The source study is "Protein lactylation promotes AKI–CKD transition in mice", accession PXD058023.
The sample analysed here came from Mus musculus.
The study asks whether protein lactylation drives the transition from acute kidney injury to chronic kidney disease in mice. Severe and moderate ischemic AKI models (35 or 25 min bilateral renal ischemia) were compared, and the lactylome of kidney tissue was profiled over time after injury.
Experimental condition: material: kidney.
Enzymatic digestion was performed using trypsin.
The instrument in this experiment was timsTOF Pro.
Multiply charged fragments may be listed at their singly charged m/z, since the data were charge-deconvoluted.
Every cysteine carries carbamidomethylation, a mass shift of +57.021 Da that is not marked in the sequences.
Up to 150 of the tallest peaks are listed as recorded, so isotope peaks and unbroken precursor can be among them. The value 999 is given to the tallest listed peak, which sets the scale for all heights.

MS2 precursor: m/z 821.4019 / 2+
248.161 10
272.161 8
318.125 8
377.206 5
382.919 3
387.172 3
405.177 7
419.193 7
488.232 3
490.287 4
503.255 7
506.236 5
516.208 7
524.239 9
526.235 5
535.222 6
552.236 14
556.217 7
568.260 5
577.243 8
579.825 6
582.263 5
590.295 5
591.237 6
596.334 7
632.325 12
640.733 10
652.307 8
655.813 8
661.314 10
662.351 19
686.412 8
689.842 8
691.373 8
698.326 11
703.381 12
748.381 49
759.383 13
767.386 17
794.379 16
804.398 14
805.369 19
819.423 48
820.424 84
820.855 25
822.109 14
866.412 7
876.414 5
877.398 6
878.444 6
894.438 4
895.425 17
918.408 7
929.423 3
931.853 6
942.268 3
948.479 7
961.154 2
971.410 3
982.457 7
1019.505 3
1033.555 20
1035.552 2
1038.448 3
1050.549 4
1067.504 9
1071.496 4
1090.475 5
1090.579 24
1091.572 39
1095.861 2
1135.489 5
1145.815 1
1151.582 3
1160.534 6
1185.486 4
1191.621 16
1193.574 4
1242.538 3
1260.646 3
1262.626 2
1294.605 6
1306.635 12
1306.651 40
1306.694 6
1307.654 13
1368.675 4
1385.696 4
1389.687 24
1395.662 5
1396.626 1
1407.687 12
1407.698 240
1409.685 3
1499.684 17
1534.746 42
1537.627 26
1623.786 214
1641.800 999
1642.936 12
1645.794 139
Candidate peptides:
1. AYTDTGK[+86.0368]ASGNLETK	0.90
Precursor error: -0.1 ppm; Intensity explained: 59%; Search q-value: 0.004; Taxon: Mus musculus; Observed mass: 1640.789 Da; Residues whose order the peaks leave open: A1-Y2, S9-N11, T14-K15
Peak annotations: 248.161 y2; 377.206 y3; 490.287 y4; 524.239 a5; 552.236 b5; 591.237 b6-H2O; 748.381 y7; 805.369 b7-H2O; 819.423 y8; 876.414 b8-H2O; 877.398 b8-NH3; 1033.555 y9; 1090.579 y10; 1135.489 b11-NH3; 1191.621 y11; 1306.651 y12; 1307.654 y12 13C; 1389.687 y13-H2O; 1407.698 y13; 1641.800 p